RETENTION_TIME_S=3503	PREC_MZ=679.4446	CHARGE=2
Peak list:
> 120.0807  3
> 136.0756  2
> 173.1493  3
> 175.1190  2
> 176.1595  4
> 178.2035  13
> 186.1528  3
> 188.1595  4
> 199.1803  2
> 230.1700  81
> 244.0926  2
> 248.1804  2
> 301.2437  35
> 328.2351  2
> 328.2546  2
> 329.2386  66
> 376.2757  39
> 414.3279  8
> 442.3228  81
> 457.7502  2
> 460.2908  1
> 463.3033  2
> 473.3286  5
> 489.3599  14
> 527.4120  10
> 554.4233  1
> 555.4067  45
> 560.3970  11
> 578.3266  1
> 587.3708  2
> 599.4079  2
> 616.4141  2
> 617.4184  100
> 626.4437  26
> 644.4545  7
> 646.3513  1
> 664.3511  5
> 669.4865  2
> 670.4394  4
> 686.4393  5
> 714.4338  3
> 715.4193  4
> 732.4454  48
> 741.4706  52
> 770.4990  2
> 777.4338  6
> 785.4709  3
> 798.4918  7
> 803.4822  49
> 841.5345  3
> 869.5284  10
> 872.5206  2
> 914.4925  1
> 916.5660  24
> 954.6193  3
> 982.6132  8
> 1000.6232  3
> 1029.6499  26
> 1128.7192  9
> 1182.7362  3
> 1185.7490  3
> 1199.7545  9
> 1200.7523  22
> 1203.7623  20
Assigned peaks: y4 617.42 | intact tag 230.17 | b2 442.32 | b1 329.24 | b5 741.47 | y6 803.48 | y5 732.45 | b3 555.41 | y1 376.28 | a1 301.24 | y8 1029.65 | b4 626.44 | y7 916.57 | y2 489.36 | y3 560.40 | a3 527.41 | b7 869.53 | a2 414.33 | b8 982.61 | b6 798.49 | y5-NH3 715.42 | parent-H2O++ 670.44 | a7 841.53 | a8 954.62 | y4-H2O 599.41 | int. AN(deam)G 244.09 | a6 770.50
Rank 1: (tmt)-VLIAN(deam)GALK(tmt)
Assignment confidence: secure, 99%
Alternatives: none found
Mods: a TMT 6/10/11-plex tag on the N-terminus, deamidation on N5 and a TMT 6/10/11-plex tag on K9
Calculated mass: 1356.8746 Da
Error: +0.0 ppm
Intensity explained: 82%
Backbone bonds with an ion: 8 of 8
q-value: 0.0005
Protein: ATP-binding cassette sub-family A member 6 (Abca6, Q8K441)
Residues: 684-692
Precursor neutral mass: 1356.875 Da

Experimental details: Derived from Mus musculus. Experimental condition: run type: fraction series; material: liver; genotype: Hlcs floxed; time: 24 h fasted; tmt mix: eGFP-injected control and iCre-injected Hlcs liver knockout; fraction: 11. Enzyme: trypsin. Fragment spectra were generated by HCD and measured on Orbitrap Fusion Lumos.